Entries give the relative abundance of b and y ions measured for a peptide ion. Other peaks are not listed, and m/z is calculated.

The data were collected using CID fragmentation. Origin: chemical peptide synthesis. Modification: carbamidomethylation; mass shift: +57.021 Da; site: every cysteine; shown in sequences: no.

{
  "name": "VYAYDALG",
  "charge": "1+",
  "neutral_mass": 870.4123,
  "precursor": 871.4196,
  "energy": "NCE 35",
  "moz": [334.18,497.24,538.25,609.29,612.27,683.30,796.39],
  "i": [2,1,3,2,7,24,100],
  "ion": ["b(3)","b(4)","y(5)","y(6)","b(5)","b(6)","b(7)"]
}

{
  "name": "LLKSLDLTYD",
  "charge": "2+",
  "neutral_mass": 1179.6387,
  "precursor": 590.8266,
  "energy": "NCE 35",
  "moz": [227.18,297.11,355.27,398.16,442.30,477.74,511.24,524.31,534.28,555.39,626.27,670.41,739.35,783.50,826.38,884.55,954.48,1047.61,1067.56],
  "i": [15,69,13,33,10,2,26,38,5,45,28,28,4,62,18,100,60,7,3],
  "ion": ["b(2)","y(2)","b(3)","y(3)","b(4)","y(8)++","y(4)","b(9)++","y(9)++","b(5)","y(5)","b(6)","y(6)","b(7)","y(7)","b(8)","y(8)","b(9)","y(9)"]
}

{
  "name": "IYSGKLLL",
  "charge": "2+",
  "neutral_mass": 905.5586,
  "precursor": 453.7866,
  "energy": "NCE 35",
  "moz": [277.15,364.19,388.24,397.24,543.39,630.42,662.39,775.47,793.48],
  "i": [40,3,7,2,5,100,2,14,3],
  "ion": ["b(2)","b(3)","b(7)++","y(7)++","y(5)","y(6)","b(6)","b(7)","y(7)"]
}

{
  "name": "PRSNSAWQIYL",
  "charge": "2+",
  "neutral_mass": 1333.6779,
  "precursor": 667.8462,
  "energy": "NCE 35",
  "moz": [254.16,295.17,400.20,408.25,455.24,464.23,520.77,536.31,542.27,602.30,613.31,619.32,722.39,799.38,927.44,1040.53,1081.53,1203.59],
  "i": [3,34,3,7,21,39,74,12,5,100,17,2,4,19,35,65,2,1],
  "ion": ["b(2)","y(2)","b(7)++","y(3)","b(4)","b(8)++","b(9)++","y(4)","b(5)","b(10)++","b(6)","y(10)++","y(5)","b(7)","b(8)","b(9)","y(9)","b(10)"]
}

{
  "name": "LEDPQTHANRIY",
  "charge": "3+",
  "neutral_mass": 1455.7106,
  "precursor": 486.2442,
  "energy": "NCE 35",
  "moz": [243.13,358.16,550.29,607.80,672.32],
  "i": [12,5,41,100,24],
  "ion": ["b(2)","b(3)","y(9)++","y(10)++","y(11)++"]
}

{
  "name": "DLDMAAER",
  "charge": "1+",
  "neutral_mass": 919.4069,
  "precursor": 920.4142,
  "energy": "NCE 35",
  "moz": [344.15,446.24,546.22,577.28,617.26,692.30,746.30,805.39],
  "i": [2,2,3,100,2,5,2,71],
  "ion": ["b(3)","y(4)","b(5)","y(5)","b(6)","y(6)","b(7)","y(7)"]
}

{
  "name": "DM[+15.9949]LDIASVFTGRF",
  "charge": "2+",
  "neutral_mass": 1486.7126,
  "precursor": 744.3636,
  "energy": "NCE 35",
  "moz": [263.07,322.19,376.15,379.21,407.22,480.26,491.18,556.79,604.26,613.33,627.32,661.82,675.30,686.85,726.39,762.33,813.43,861.40,884.46,997.55,1008.47,1109.52,1112.57,1166.54,1225.66,1322.64],
  "i": [6,3,7,25,5,25,24,2,36,3,77,100,34,9,38,9,45,42,66,22,13,11,14,2,12,4],
  "ion": ["b(2)","y(2)","b(3)","y(3)","y(7)++","y(4)","b(4)","y(10)++","b(5)","y(11)++","y(5)","b(12)++","b(6)","y(12)++","y(6)","b(7)","y(7)","b(8)","y(8)","y(9)","b(9)","b(10)","y(10)","b(11)","y(11)","b(12)"]
}